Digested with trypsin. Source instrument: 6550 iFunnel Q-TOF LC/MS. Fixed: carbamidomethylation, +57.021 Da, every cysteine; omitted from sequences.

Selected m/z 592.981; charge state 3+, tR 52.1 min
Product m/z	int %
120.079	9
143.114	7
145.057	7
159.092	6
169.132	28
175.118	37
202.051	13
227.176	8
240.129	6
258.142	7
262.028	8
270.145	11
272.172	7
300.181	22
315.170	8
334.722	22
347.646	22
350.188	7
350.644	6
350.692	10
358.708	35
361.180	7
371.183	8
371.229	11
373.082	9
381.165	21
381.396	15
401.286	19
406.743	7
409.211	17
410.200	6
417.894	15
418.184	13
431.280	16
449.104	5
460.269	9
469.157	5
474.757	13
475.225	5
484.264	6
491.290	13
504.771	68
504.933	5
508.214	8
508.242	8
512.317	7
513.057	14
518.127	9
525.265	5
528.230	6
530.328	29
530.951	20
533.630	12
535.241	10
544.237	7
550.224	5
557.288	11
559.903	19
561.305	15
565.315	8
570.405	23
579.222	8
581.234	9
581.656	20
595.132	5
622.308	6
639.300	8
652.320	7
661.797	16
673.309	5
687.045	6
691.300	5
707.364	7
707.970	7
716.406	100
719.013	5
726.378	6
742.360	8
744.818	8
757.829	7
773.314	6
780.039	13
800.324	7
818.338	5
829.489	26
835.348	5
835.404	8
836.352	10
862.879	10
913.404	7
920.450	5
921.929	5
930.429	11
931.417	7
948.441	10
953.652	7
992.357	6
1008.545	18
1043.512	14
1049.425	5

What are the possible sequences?
QTCSTLSGLLWELIR (prob. 99%)

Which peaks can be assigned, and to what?
y1: 175.118
y3: 401.286
y4: 530.328
y5: 716.406
y5++: 358.708
y6: 829.489
b6: 691.300
b8: 835.348
b9: 948.441
y4-H2O: 512.317
y5-NH3++: 350.188
y8-H2O++: 491.290
b8-NH3: 818.338
b9-H2O: 930.429
b9-NH3: 931.417
b10-H2O: 1043.512
a9: 920.450
internal LSG: 258.142
internal LSGL: 371.229
W immonium: 159.092

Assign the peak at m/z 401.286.
The annotation at m/z 401.286 is y3, which stands for the last 3 residues (LIR), charge 1+.

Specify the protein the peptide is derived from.
Argininosuccinate lyase (ASL, P04424), residues 127 to 141.